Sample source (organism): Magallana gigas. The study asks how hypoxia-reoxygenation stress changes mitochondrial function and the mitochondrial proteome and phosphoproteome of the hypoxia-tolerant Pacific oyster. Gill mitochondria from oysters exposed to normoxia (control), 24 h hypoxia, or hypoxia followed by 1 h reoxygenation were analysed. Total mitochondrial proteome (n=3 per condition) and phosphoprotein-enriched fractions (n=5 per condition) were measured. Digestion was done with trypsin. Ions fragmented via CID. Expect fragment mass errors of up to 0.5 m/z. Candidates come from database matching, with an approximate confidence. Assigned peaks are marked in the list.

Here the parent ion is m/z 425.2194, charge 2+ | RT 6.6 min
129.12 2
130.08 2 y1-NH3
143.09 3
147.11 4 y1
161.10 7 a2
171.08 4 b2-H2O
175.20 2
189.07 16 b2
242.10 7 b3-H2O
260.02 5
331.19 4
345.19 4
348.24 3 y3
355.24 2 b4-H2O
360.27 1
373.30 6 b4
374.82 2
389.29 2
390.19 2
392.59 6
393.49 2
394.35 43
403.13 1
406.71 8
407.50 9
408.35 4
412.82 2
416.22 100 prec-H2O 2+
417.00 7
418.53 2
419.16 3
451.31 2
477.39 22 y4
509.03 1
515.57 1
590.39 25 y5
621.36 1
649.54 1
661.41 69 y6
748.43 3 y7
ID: TSAIENSK (almost certain)
Modified residues: none | Formula: C34H60N10O15 | Matched intensity: 69% | Bond coverage: 6 of 7 | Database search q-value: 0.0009 | From protein: Fibropellin-1 (A0A8W8JHD7) | Location: 1562-1569 | Order taken from the database: N6-S7